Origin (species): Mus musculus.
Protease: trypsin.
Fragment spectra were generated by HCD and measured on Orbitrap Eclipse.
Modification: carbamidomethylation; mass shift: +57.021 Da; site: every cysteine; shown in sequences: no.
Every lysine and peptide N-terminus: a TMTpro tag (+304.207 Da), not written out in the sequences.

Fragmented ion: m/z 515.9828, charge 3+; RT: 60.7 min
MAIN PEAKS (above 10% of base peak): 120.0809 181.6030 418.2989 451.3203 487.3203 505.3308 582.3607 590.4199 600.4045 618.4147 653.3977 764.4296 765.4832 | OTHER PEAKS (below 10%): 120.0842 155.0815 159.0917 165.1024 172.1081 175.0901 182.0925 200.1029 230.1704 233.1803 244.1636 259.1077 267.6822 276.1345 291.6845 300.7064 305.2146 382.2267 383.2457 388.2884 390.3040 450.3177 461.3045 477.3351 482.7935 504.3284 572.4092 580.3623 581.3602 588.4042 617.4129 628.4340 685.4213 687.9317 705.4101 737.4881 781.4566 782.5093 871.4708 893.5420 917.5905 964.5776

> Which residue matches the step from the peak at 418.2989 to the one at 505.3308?
Gap: 87.0319 | Match: serine (S) | Residue mass: 87.0320

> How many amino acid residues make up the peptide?
It contains 8 residues.

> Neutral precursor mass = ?
That works out to 1544.927 Da: (m/z − 1.00728) × 3.

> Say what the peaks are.
y1 +K (451.3203), y2 +M (582.3607), y2^2 (291.6845), y3 +A (653.3977), y4 +Q (781.4566), b1 +I (418.2989), b2 +S (505.3308), b3 +L (618.4147), b4 +F (765.4832), b5 +Q (893.5420), b6 +A (964.5776), y4-NH3 (764.4296), b2-H2O (487.3203), b3-H2O (600.4045), a1 (390.3040), a2 (477.3351), a3 (590.4199), a4 (737.4881), QA-CO internal (172.1081), QA internal (200.1029), FQ internal (276.1345), F immonium (120.0809), whole tag (305.2146)

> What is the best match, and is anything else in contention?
{"ISLFQAMK": 0.99}

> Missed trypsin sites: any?
Zero.

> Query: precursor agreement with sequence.
theoretical_mz=515.9821; error=+1.3 ppm.

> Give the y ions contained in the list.
y1, y2, y3 and y4.